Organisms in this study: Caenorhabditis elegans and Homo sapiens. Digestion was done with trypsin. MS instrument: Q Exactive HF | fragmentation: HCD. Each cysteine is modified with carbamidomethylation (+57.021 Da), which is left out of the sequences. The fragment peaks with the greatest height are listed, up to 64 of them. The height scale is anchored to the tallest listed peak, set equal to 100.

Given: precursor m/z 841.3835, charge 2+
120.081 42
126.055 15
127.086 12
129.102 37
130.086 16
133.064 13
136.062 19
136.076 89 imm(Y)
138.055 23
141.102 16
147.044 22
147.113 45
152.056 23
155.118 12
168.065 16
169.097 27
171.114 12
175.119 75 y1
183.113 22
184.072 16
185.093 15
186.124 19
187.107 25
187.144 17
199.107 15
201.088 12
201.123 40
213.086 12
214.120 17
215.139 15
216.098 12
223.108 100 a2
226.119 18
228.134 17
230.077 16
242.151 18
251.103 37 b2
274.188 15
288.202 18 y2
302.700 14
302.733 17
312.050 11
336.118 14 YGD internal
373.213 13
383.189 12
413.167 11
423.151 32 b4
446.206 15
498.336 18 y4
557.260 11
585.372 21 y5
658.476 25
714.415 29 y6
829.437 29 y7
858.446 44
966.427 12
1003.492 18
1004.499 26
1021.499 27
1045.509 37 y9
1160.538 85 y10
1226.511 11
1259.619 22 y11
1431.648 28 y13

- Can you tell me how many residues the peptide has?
  15 residues.

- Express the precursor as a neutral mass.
  1680.752 Da [(m/z − 1.00728) × 2].

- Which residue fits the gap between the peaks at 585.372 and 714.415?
  For a gap of 129.043, the match is glutamate (E), with residue mass 129.043.

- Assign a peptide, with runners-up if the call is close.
  SYGDVDSEDESPILR
Estimated confidence: 99%

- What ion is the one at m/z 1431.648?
  The identity of the m/z 1431.648 peak is y13: the last 13 residues (GDVDSEDESPILR), charge 1+.